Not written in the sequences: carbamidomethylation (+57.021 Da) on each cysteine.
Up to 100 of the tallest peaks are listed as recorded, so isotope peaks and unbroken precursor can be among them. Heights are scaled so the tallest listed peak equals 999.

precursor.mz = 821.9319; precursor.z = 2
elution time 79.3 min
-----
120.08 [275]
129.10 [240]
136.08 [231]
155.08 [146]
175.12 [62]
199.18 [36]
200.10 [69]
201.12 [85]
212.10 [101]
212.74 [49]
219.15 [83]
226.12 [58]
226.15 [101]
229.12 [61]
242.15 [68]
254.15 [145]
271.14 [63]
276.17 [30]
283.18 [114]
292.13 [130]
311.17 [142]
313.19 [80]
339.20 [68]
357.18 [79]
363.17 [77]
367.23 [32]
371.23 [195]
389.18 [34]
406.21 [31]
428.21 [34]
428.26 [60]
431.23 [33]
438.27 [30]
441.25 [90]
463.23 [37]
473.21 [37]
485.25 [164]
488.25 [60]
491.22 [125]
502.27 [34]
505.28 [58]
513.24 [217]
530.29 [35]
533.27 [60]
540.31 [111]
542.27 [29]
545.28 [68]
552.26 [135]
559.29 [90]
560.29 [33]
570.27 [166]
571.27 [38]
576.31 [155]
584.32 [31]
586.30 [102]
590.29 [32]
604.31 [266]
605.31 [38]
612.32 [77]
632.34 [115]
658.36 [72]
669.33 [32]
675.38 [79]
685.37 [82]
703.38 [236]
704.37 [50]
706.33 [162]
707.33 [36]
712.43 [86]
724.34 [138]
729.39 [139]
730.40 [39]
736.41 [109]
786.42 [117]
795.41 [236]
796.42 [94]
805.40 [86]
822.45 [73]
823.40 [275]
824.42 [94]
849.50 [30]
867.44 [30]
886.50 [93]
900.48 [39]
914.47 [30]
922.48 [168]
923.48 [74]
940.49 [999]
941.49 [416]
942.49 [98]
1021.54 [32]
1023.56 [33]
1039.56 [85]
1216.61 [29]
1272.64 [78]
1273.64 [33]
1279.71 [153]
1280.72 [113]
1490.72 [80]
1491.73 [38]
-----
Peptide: YGAAAGLVPGGPGFGPGVV (99%)
Modifications: none | Chemical formula: C77H115N19O21 | Monoisotopic mass: 1641.8515 Da | Precursor mass error: -1.4 ppm | Backbone bonds with an ion: 10 of 18 | Precursor neutral mass: 1641.849 Da
Identified fragments:
120.08: imm F
136.08: imm Y
200.10: int GAA
212.10: int PGG
242.15: int AGL
254.15: int VPG
271.14: int GAAA
292.13: b3
311.17: int VPGG
313.19: int AAGL
363.17: b4
367.23: int GLVP
371.23: y4
428.26: y5
463.23: a6
473.21: b6-H2O
491.22: b6
513.24: int PGGPGF
576.31: a7
586.30: b7-H2O
604.31: b7
605.31: b7 isotope
632.34: y7
675.38: a8
685.37: b8-H2O
703.38: b8
729.39: y8
730.40: y8 isotope
786.42: y9
914.47: b11
940.49: y11
941.49: y11 isotope
942.49: y11 2nd isotope
1039.56: y12
1272.64: b15
1273.64: b15 isotope

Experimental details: The sample derives from Homo sapiens. Fragmented using HCD.